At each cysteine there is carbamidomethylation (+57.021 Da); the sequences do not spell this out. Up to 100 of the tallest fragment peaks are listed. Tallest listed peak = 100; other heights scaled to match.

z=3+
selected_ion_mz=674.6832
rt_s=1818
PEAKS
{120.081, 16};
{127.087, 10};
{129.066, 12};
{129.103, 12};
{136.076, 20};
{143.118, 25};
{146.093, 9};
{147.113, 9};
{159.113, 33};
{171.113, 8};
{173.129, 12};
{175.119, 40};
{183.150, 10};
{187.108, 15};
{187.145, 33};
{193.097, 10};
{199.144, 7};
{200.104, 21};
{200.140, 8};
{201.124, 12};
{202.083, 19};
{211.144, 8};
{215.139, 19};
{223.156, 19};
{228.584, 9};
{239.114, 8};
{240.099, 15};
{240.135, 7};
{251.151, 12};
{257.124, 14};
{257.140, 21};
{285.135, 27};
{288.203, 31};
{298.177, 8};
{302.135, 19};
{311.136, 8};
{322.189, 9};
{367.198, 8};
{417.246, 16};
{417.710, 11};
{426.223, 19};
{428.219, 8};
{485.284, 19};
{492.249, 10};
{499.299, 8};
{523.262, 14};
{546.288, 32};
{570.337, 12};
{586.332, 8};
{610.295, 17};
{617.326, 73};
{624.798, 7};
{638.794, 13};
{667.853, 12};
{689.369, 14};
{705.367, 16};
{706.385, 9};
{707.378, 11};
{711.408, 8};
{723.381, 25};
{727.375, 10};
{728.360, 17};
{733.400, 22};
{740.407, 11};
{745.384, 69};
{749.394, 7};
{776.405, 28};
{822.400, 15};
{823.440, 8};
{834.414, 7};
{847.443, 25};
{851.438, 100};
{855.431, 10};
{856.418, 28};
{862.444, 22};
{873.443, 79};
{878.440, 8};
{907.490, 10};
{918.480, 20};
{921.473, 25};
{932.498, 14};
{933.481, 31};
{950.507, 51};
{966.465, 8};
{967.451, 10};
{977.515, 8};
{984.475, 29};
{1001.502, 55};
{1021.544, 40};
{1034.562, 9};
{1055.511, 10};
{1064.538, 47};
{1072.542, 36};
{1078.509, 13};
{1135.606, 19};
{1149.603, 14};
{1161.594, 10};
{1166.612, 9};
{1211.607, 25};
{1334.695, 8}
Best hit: SNLAHSLQVAQQQAEELR
Match probability: 99%
Mods: none; Precursor mass error: -0.6 ppm; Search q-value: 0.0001; From protein: Rootletin (CROCC, Q5TZA2); Residues: 606-623; Species: Homo sapiens; Measured neutral mass: 2021.028 Da; Order not fixed by the main ion series: S1-N2, L3-H5
Marked peaks:
175.119  y1
288.203  y2
417.246  y3
546.288  y4
617.326  y5
745.384  y6
873.443  y7
1001.502  y8
1072.542  y9
202.083  b2
523.262  b5
610.295  b6
723.381  b7
851.438  b8
426.223  b8^2
950.507  b9
1021.544  b10
1149.603  b11
727.375  y6-18
728.360  y6-17
855.431  y7-18
856.418  y7-17
428.219  y7-18^2
984.475  y8-17
492.249  y8-18^2
1055.511  y9-17
705.367  b7-18
834.414  b8-17
417.710  b8-17^2
932.498  b9-18
933.481  b9-17
823.440  a8
143.118  internal VA-28
171.113  internal VA
173.129  internal SL-28
200.104  internal AQ
201.124  internal SL
257.124  internal QQ
322.189  internal LAH

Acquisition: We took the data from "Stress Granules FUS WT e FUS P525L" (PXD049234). The material is from Homo sapiens. Experimental condition: material: stress granule immunoprecipitate; genotype: FUS wild type; treatment: anti-GFP pull-down (GFP-G3BP1); stress: sodium arsenite 0.5 mM. Enzyme: trypsin. Instrument: Orbitrap Exploris 480 (fragmentation by HCD).